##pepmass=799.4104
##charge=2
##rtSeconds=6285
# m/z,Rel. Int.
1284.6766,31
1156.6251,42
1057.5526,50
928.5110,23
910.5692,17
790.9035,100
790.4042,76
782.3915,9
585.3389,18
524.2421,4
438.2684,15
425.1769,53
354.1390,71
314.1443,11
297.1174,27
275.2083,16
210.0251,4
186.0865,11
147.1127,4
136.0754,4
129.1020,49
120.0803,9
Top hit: QGQGAVETEIFYKK (prob. 50%); QGQGAVETELFYKK (prob. 50%)
These differ only by I and L, which have the same mass.
Observed mass: 1596.806 Da
Identified fragments, assuming the first:
m/z 120.0803: immonium F
m/z 129.1020: y1-H2O
m/z 136.0754: immonium Y
m/z 147.1127: y1
m/z 186.0865: b2
m/z 275.2083: y2
m/z 297.1174: b3-NH3
m/z 314.1443: b3
m/z 354.1390: b4-NH3
m/z 425.1769: b5-NH3
m/z 438.2684: y3
m/z 524.2421: b6-NH3
m/z 585.3389: y4
m/z 790.4042: precursor-H2O^2
m/z 790.9035: precursor-NH3^2
m/z 928.5110: y7
m/z 1057.5526: y8
m/z 1156.6251: y9
m/z 1284.6766: y11

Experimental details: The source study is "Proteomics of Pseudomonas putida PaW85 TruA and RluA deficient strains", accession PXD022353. This sample is of Pseudomonas putida KT2440 origin. Experimental condition: strain: PaW85 (KT2440 isogenic); material: whole cells; genotype: truA deletion; medium: M9 glucose + casamino acids; time: mid-log phase. The digest was prepared with trypsin. Spectrometer: LTQ Orbitrap XL.